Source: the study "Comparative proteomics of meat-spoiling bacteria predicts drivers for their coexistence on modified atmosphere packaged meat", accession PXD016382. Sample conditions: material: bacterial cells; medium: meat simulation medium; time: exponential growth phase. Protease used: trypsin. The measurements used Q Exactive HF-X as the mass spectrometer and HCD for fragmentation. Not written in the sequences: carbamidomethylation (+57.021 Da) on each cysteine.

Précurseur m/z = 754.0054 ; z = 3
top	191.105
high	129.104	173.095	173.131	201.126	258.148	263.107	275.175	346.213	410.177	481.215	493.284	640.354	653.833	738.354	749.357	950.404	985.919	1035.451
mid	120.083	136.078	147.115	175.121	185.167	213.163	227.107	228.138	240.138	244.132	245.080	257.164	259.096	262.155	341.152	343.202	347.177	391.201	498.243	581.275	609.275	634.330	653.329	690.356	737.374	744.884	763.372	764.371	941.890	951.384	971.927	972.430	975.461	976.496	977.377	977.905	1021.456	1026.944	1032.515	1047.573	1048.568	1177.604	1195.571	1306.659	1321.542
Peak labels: 191.105 = y2 +TA, 343.202 = b3 +KVD, 244.132 = b5^2 +GS, 634.330 = b6 +F, 749.357 = b7 +D, 975.461 = b9 +PE, 950.404 = b17^2, 985.919 = b18^2 +A, 1035.451 = b19^2 +V, 173.095 = y2-18, 941.890 = b17-17^2, 1026.944 = b19-17^2, 341.152 = int(PEN), 120.083 = immonium F
ID: KVDGSFDPENADNEEHDAVTA - 0.90
Mods: none | Backbone bonds with an ion: 8 of 20 | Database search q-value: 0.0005 | From protein: L-cystine uptake protein TcyP (tcyP, A0A1D2LA13) | Position in protein: 440-460 | Measured neutral mass: 2258.994 Da | Termini: one end was not made by the enzyme